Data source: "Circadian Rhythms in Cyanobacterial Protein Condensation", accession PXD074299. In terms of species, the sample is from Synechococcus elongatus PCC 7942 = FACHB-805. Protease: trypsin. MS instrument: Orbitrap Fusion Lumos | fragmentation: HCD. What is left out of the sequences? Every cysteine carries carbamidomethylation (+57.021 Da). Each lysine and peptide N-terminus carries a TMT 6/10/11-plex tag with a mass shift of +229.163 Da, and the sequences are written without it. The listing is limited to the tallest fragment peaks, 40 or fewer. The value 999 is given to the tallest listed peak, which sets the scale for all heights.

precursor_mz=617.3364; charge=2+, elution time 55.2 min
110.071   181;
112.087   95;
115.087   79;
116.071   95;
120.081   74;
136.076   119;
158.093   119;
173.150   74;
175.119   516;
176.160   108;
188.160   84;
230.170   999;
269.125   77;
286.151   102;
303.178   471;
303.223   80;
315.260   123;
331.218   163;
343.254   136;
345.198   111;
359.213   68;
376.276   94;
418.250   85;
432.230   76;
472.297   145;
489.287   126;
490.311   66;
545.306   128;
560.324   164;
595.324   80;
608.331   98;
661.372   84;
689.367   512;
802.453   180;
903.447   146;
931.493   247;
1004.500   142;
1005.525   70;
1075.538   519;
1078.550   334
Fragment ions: 175.119 y1+ | 303.178 y2+ | 545.306 y4+ | 903.447 y8+ | 331.218 b1+ | 418.250 b2+ | 489.287 b3+ | 560.324 b4+ | 689.367 b5+ | 802.453 b6+ | 931.493 b7+ | 158.093 y1-NH3+ | 286.151 y2-NH3+ | 303.223 a1+ | 661.372 a5+ | 608.331 prec-H2O++ | 112.087 immonium R-NH3 | 230.170 intact tag
Best match: TSAAEIEQR
Estimated probability: 99%
Mods: only the fixed ones | Elemental formula: C48[13C]4H89N14[15N]O19 | Error: +1.5 ppm | Cleavages seen: 8 of 8 | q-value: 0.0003 | From protein: ATPase (Synpcc7942_0947, Q31PP2) | Protein's organism: Synechococcus elongatus | Precursor neutral mass: 1232.658 Da | Order taken from the database: none